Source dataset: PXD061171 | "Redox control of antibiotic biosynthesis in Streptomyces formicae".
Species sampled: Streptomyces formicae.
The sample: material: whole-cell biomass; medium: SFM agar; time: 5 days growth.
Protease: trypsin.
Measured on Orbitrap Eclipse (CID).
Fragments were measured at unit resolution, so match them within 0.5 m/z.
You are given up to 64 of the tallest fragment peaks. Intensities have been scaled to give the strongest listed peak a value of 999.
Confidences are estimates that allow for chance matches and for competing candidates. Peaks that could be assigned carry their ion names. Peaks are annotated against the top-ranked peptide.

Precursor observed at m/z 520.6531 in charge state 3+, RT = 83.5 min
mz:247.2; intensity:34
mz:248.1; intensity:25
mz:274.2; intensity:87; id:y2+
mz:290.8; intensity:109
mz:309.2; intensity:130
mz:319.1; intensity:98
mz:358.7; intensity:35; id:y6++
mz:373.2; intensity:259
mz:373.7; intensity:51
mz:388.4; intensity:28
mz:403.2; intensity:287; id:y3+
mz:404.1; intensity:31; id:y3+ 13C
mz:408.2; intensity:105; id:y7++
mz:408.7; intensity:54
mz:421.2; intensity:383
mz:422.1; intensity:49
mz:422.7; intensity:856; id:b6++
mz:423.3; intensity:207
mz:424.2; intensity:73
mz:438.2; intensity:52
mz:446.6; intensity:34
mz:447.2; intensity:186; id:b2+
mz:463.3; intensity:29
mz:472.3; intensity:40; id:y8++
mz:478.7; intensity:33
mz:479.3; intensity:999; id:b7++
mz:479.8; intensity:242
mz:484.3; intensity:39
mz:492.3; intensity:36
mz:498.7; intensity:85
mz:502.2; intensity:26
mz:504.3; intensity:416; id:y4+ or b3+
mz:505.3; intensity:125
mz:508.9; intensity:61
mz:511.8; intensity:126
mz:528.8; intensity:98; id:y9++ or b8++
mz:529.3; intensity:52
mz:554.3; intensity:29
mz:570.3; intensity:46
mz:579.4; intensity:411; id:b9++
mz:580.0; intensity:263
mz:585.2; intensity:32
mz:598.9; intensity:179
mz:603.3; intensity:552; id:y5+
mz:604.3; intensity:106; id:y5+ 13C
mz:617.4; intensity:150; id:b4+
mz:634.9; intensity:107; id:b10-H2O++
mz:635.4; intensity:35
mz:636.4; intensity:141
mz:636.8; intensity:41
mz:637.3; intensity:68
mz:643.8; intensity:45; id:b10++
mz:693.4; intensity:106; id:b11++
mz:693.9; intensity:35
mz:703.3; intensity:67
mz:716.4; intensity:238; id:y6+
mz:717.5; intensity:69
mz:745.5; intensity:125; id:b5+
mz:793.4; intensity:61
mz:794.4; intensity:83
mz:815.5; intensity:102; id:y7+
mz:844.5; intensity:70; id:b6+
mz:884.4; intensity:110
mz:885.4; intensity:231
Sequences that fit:
- (tmtpro)-AAGLQVLVTEVR: 99%
Modified residues: a TMTpro tag on the N-terminus
Share of listed intensity explained: 57%
Bond coverage: 8 of 11
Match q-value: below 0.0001
Source protein: ABC-type Fe3+-hydroxamate transport system, periplasmic component (KY5_1417c, A0A291Q4L5)
Location: 84-95
Organism: Streptomyces formicae
Measured neutral mass: 1558.937 Da
Order not fixed by the main ion series: A1-A2, G3-L4, V8-T9